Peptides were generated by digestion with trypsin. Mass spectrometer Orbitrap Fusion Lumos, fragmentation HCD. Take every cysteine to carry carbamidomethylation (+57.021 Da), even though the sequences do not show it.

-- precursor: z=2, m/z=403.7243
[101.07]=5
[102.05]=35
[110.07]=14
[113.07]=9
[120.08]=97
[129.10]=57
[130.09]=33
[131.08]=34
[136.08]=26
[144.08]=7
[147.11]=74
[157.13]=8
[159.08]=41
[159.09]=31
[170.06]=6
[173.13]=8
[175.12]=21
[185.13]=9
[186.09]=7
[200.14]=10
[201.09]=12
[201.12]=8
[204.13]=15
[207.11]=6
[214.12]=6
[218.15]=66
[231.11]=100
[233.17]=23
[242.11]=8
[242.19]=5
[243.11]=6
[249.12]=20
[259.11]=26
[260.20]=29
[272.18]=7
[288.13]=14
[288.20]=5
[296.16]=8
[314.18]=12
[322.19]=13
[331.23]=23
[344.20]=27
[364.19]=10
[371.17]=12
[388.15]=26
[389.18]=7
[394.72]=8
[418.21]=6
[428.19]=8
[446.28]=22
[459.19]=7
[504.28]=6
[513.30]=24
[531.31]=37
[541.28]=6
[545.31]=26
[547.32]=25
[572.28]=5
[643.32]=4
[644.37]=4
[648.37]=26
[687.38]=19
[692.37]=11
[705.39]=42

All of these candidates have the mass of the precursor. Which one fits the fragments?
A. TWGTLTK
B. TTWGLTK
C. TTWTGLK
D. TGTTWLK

D - TGTTWLK.

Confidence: very high
Labelled peaks: y1+ 147.11; y2+ 260.20; y3+ 446.28; y4+ 547.32; y5+ 648.37; y6+ 705.39; b2+ 159.08; y1-H2O+ 129.10; y1-NH3+ 130.09; y2-H2O+ 242.19; y6-H2O+ 687.38; y6-H2O++ 344.20; b3-H2O+ 242.11; a2+ 131.08; prec-H2O++ 394.72; int TTW-H2O 371.17; int TTW 389.18; imm W 159.09